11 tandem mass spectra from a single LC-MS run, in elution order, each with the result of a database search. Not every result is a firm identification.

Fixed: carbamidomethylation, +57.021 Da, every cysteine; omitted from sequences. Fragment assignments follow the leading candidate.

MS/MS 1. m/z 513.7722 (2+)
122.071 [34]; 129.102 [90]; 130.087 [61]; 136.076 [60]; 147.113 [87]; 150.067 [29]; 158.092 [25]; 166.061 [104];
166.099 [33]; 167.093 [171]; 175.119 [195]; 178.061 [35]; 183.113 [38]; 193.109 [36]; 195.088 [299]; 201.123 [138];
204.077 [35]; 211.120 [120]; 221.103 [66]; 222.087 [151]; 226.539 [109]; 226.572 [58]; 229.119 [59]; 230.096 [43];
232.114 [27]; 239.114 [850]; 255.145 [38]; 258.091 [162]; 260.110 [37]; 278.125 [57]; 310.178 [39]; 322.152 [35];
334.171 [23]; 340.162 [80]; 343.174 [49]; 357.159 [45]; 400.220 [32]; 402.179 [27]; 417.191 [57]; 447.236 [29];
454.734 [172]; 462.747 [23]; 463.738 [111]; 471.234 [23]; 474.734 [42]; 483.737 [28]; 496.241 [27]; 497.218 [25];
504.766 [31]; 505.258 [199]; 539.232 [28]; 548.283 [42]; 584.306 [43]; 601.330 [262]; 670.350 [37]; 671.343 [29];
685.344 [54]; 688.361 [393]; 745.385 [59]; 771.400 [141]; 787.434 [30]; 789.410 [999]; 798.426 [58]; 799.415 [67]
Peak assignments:
| m/z | ion |
|---|---|
| 147.11 | y1+ |
| 310.18 | y2+ |
| 447.24 | y3+ |
| 548.28 | y4+ |
| 685.34 | y5+ |
| 343.17 | y5++ |
| 798.43 | y6+ |
| 229.12 | b2+ |
| 129.10 | y1-H2O+ |
| 130.09 | y1-NH3+ |
| 334.17 | y5-H2O++ |
| 201.12 | a2+ |
| 504.77 | prec-H2O++ |
| 505.26 | prec-NH3++ |
| 136.08 | imm Y |
Proposed sequence: EVIHTHYK - 0.90
Modifications: none | Bond coverage: 6 of 7 | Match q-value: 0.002

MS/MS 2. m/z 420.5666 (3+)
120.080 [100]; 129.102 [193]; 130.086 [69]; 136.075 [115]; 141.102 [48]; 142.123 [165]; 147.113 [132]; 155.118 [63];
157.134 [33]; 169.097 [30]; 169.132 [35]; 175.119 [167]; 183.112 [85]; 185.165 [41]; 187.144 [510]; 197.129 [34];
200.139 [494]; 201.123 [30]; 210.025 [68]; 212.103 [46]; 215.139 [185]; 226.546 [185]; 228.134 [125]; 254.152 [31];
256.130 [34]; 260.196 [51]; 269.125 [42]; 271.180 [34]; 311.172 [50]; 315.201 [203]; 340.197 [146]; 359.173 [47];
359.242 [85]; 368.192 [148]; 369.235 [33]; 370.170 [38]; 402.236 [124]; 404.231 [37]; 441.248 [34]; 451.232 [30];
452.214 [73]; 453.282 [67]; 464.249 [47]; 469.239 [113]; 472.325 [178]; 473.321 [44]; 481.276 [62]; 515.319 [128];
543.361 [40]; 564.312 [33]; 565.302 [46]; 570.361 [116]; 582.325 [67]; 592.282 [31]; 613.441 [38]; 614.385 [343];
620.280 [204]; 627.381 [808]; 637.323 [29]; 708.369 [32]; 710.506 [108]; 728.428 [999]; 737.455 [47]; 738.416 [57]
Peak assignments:
| m/z | ion |
|---|---|
| 175.12 | y1+ |
| 359.24 | y3+ |
| 472.33 | y4+ |
| 543.36 | y5+ |
| 620.28 | b5+ |
| 359.17 | b6++ |
| 451.23 | b8++ |
| 271.18 | y2-NH3+ |
| 592.28 | a5+ |
| 136.08 | imm Y |
Proposed sequence: YERGNPALALR - 0.75

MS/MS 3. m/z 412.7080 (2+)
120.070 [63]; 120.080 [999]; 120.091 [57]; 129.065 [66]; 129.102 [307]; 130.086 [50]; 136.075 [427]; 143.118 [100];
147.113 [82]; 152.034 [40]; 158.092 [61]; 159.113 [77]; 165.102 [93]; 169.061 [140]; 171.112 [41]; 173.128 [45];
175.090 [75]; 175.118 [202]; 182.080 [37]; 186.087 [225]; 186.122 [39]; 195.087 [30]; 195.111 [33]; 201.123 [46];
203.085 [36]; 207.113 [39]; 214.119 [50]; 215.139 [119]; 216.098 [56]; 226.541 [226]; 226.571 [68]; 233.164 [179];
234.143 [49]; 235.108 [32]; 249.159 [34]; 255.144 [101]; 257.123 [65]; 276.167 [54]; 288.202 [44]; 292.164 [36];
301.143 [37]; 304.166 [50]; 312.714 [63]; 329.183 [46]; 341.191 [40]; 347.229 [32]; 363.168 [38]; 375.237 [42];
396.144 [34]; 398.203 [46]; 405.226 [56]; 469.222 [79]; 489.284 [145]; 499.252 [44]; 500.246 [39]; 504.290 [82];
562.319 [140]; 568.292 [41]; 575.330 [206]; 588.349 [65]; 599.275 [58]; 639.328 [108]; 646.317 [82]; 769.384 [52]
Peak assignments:
| m/z | ion |
|---|---|
| 175.12 | y1+ |
| 469.22 | y3+ |
| 568.29 | y4+ |
| 639.33 | y5+ |
| 186.09 | b2+ |
| 257.12 | b3+ |
| 405.23 | y3-CH4SO+ |
| 504.29 | y4-CH4SO+ |
| 575.33 | y5-CH4SO+ |
| 169.06 | b2-NH3+ |
| 158.09 | a2+ |
| 120.08 | imm F |
Proposed sequence: GQAVFM[Oxidation]R - 0.95
Modifications: oxidation on M6 | Bond coverage: 4 of 6 | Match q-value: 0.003

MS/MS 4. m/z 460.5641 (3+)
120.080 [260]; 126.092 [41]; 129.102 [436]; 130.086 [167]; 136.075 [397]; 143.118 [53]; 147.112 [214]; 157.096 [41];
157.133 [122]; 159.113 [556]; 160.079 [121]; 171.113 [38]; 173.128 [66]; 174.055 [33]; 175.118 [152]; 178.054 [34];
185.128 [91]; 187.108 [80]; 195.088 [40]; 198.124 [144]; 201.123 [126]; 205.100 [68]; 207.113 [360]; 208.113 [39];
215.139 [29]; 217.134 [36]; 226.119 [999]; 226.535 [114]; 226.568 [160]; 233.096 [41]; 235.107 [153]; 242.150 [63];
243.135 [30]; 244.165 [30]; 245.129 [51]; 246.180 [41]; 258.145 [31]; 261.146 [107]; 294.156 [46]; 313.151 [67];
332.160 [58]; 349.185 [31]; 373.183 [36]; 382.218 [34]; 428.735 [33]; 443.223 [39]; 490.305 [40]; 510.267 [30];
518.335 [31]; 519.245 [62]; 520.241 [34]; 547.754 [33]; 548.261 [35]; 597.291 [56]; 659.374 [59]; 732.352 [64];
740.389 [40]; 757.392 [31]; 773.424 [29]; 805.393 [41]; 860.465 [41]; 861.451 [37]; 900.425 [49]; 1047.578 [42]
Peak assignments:
| m/z | ion |
|---|---|
| 147.11 | y1+ |
| 246.18 | y2+ |
| 490.31 | y4+ |
| 740.39 | y6+ |
| 900.43 | y7+ |
| 519.25 | y8++ |
| 547.75 | y9++ |
| 597.29 | y10++ |
| 187.11 | b2+ |
| 129.10 | y1-H2O+ |
| 130.09 | y1-NH3+ |
| 159.11 | a2+ |
| 294.16 | internal VGH |
| 332.16 | internal SPF |
| 120.08 | imm F |
| 136.08 | imm Y |
| 548.26 | y9++ M+1 |
Proposed sequence: SVVGHCYSPFVK - 0.98
Modifications: only the fixed ones | Bond coverage: 8 of 11 | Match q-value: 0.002

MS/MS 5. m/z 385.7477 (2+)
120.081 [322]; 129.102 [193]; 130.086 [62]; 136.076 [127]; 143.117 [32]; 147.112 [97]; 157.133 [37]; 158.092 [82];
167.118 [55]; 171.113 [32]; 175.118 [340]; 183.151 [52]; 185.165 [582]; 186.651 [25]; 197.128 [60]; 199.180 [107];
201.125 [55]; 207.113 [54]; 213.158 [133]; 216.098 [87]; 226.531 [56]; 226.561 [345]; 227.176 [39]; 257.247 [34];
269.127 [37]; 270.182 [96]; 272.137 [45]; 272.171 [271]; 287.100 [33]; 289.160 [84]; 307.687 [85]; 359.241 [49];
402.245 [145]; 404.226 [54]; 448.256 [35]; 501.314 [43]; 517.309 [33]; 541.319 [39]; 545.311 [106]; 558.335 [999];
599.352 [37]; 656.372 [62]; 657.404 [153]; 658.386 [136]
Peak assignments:
| m/z | ion |
|---|---|
| 175.12 | y1+ |
| 272.17 | y2+ |
| 501.31 | y4+ |
| 558.34 | y5+ |
| 657.40 | y6+ |
| 213.16 | b2+ |
| 270.18 | b3+ |
| 158.09 | y1-NH3+ |
| 185.17 | a2+ |
Proposed sequence: IVGKTPR - 0.95
Modifications: none | Bond coverage: 5 of 6 | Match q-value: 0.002

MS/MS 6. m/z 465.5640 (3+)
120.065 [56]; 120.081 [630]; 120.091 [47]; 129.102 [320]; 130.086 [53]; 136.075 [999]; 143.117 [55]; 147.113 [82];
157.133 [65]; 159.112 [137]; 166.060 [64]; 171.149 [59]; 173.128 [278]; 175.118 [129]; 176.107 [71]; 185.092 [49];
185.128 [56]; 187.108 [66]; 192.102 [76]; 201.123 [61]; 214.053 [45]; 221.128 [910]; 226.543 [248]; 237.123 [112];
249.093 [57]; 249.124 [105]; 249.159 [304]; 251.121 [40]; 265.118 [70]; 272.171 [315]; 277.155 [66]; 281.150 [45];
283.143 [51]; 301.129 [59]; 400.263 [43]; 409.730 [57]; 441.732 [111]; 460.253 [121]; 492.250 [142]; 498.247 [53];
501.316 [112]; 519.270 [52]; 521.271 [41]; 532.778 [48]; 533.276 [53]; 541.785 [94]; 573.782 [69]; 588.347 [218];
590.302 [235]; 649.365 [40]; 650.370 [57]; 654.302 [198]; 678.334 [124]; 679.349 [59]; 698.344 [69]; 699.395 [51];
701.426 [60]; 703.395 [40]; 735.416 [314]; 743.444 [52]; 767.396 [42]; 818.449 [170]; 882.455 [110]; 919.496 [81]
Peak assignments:
| m/z | ion |
|---|---|
| 175.12 | y1+ |
| 272.17 | y2+ |
| 400.26 | y3+ |
| 501.32 | y4+ |
| 588.35 | y5+ |
| 735.42 | y6+ |
| 882.46 | y7+ |
| 441.73 | y7++ |
| 492.25 | y8++ |
| 573.78 | y9++ |
| 249.12 | b2+ |
| 818.45 | y7-CH4SO+ |
| 409.73 | y7-CH4SO++ |
| 919.50 | y8-CH4SO+ |
| 460.25 | y8-CH4SO++ |
| 541.79 | y9-CH4SO++ |
| 221.13 | a2+ |
| 237.12 | internal YT-CO |
| 265.12 | internal YT |
| 120.08 | imm F |
| 136.08 | imm Y |
Proposed sequence: TFYTM[Oxidation]FSTKPR - 0.99
Modifications: oxidation on M5 | Bond coverage: 9 of 10 | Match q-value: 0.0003

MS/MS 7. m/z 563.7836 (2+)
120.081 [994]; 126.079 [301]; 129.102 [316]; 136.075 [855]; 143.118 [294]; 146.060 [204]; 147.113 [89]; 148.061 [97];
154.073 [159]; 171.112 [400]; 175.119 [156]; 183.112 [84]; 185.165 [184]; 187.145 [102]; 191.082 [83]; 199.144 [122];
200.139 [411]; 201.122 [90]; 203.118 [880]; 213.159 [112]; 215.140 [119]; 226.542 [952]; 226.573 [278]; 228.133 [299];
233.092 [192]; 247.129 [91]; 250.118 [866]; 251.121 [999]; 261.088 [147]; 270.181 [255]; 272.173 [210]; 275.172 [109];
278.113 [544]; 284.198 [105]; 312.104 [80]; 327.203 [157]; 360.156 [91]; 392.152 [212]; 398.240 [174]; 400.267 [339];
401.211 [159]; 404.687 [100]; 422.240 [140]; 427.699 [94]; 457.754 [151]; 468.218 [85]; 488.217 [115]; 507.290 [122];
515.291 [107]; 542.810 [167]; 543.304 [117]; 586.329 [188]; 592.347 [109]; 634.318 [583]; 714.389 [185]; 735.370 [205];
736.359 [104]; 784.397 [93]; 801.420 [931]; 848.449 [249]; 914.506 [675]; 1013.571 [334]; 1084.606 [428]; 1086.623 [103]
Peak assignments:
| m/z | ion |
|---|---|
| 147.11 | y1+ |
| 275.17 | y2+ |
| 422.24 | y3+ |
| 634.32 | y5+ |
| 735.37 | y6+ |
| 848.45 | y7+ |
| 129.10 | y1-H2O+ |
| 251.12 | a2+ |
| 120.08 | imm F |
Proposed sequence: FMLTPDFQK - 0.90
Modifications: none | Bond coverage: 6 of 8 | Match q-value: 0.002

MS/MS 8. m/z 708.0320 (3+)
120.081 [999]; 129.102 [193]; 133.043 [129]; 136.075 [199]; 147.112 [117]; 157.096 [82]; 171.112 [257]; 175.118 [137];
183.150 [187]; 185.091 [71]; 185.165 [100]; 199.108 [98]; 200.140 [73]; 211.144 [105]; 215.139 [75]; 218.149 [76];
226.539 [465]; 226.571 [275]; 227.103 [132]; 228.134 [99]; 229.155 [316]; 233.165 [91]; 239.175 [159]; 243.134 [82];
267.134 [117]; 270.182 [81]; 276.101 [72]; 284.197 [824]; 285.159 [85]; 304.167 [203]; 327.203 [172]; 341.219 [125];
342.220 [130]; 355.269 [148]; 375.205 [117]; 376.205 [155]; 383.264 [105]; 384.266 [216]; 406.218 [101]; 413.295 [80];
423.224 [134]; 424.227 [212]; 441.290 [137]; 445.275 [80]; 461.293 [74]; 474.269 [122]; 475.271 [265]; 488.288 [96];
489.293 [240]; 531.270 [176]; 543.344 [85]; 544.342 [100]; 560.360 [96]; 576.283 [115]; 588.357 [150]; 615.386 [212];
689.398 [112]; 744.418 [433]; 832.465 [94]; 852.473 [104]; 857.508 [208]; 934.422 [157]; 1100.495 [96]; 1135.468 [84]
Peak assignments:
| m/z | ion |
|---|---|
| 147.11 | y1+ |
| 218.15 | y2+ |
| 445.28 | y4+ |
| 544.34 | y5+ |
| 615.39 | y6+ |
| 744.42 | y7+ |
| 857.51 | y8+ |
| 934.42 | b8+ |
| 129.10 | y1-H2O+ |
| 200.14 | y2-H2O+ |
| 1100.50 | b10-H2O+ |
| 327.20 | internal VNI |
| 120.08 | imm F |
| 136.08 | imm Y |
Proposed sequence: GKQYNLDDPSFIEAVNIAK - 0.75; or GKQYNLDDPSFLEAVNIAK - 0.15
Leucine and isoleucine cannot be told apart here.

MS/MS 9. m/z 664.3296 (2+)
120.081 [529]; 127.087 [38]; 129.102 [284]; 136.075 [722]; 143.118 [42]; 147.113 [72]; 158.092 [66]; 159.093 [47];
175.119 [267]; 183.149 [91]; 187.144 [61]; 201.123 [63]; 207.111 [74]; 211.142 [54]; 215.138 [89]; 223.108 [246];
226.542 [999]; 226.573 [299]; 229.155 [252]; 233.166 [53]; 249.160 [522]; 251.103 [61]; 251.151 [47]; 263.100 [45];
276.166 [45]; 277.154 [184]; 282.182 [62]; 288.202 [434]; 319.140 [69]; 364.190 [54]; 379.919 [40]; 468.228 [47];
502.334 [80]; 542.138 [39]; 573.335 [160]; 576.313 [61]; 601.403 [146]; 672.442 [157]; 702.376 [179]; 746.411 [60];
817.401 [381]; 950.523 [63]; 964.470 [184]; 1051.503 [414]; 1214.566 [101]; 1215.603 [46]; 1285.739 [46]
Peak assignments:
| m/z | ion |
|---|---|
| 175.12 | y1+ |
| 288.20 | y2+ |
| 573.34 | y5+ |
| 702.38 | y6+ |
| 817.40 | y7+ |
| 964.47 | y8+ |
| 1051.50 | y9+ |
| 1214.57 | y10+ |
| 277.15 | b2+ |
| 364.19 | b3+ |
| 158.09 | y1-NH3+ |
| 249.16 | a2+ |
| 223.11 | internal YS-CO |
| 251.10 | internal YS |
| 263.10 | internal FN[Deamidated] |
| 120.08 | imm F |
| 136.08 | imm Y |
Proposed sequence: IYSFN[Deamidated]EGLDLR - 0.99
Modifications: deamidation on N5 | Bond coverage: 8 of 10 | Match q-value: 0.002

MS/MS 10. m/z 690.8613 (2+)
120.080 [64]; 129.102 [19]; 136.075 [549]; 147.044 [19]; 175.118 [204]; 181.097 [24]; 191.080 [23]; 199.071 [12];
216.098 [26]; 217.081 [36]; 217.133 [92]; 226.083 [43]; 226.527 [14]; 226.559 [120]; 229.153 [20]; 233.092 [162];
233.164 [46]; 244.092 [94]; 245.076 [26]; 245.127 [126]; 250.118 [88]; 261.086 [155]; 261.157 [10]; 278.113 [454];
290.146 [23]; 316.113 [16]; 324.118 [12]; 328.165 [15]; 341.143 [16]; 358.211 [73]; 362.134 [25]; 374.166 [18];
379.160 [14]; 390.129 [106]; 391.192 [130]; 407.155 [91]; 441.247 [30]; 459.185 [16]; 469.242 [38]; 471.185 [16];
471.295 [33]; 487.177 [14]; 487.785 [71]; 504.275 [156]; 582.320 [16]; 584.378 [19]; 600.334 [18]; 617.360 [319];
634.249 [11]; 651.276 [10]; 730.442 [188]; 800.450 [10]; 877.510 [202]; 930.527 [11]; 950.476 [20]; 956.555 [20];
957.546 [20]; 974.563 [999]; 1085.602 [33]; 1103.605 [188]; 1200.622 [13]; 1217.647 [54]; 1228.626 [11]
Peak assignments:
| m/z | ion |
|---|---|
| 175.12 | y1+ |
| 290.15 | y2+ |
| 391.19 | y3+ |
| 504.28 | y4+ |
| 617.36 | y5+ |
| 730.44 | y6+ |
| 877.51 | y7+ |
| 974.56 | y8+ |
| 487.79 | y8++ |
| 1103.61 | y9+ |
| 1217.65 | y10+ |
| 278.11 | b2+ |
| 407.16 | b3+ |
| 651.28 | b5+ |
| 374.17 | y3-NH3+ |
| 600.33 | y5-NH3+ |
| 956.56 | y8-H2O+ |
| 1085.60 | y9-H2O+ |
| 1200.62 | y10-NH3+ |
| 261.09 | b2-NH3+ |
| 390.13 | b3-NH3+ |
| 487.18 | b4-NH3+ |
| 634.25 | b5-NH3+ |
| 250.12 | a2+ |
| 379.16 | a3+ |
| 199.07 | internal TD-H2O |
| 216.10 | internal NE-CO |
| 217.08 | internal TD |
| 217.13 | internal PF-CO |
| 226.08 | internal NE-H2O |
| 233.16 | internal FI-CO |
| 244.09 | internal NE |
| 245.13 | internal PF |
| 261.16 | internal FI |
| 341.14 | internal NEP |
| 358.21 | internal PFI |
| 471.30 | internal PFIL |
| 584.38 | internal PFILI |
| 120.08 | imm F |
| 136.08 | imm Y |
Proposed sequence: YNEPFILITDR - 0.99
Modifications: none | Bond coverage: 10 of 10 | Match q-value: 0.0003

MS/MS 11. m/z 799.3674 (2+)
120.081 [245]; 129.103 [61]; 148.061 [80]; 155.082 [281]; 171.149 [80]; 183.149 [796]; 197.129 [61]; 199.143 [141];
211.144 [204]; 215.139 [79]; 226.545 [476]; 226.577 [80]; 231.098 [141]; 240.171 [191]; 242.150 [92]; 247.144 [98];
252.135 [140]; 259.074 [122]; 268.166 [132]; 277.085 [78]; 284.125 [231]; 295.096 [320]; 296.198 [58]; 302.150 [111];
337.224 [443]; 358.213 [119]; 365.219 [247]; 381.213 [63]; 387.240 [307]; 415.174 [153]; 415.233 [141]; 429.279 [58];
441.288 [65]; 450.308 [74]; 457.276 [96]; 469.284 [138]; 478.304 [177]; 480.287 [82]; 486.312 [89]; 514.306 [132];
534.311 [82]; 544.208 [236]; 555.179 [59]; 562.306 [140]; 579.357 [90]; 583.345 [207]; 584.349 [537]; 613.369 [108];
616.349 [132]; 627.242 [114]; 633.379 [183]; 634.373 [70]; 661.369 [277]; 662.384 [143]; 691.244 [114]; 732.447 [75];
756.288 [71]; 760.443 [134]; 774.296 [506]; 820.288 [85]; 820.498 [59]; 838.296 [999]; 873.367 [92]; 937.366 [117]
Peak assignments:
| m/z | ion |
|---|---|
| 148.06 | y1+ |
| 295.10 | y2+ |
| 555.18 | y4+ |
| 838.30 | y7+ |
| 937.37 | y8+ |
| 302.15 | b3+ |
| 415.23 | b4+ |
| 562.31 | b5+ |
| 661.37 | b6+ |
| 760.44 | b7+ |
| 231.10 | y2-CH4SO+ |
| 277.09 | y2-H2O+ |
| 774.30 | y7-CH4SO+ |
| 820.29 | y7-H2O+ |
| 873.37 | y8-CH4SO+ |
| 387.24 | a4+ |
| 534.31 | a5+ |
| 633.38 | a6+ |
| 732.45 | a7+ |
| 268.17 | internal GPI |
| 284.13 | internal PGE |
| 296.20 | internal VVP |
| 358.21 | internal PIF |
| 544.21 | internal PGEME |
| 691.24 | internal PGEMEM[Oxidation] |
| 120.08 | imm F |
Proposed sequence: FGPIFVVPGEMEM[Oxidation]E - 0.99
Modifications: oxidation on M13 | Bond coverage: 8 of 13 | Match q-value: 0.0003

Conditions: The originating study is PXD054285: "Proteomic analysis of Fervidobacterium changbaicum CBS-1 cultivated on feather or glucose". Organism: Fervidobacterium changbaicum. Bead-beating protein extraction, short SDS-PAGE migration, single band excision, cysteine alkylation, trypsin digestion; Exploris 480 data-dependent acquisition, label-free spectral counting. Cleaved with trypsin. Measurements were performed with Orbitrap Exploris 480 as the instrument.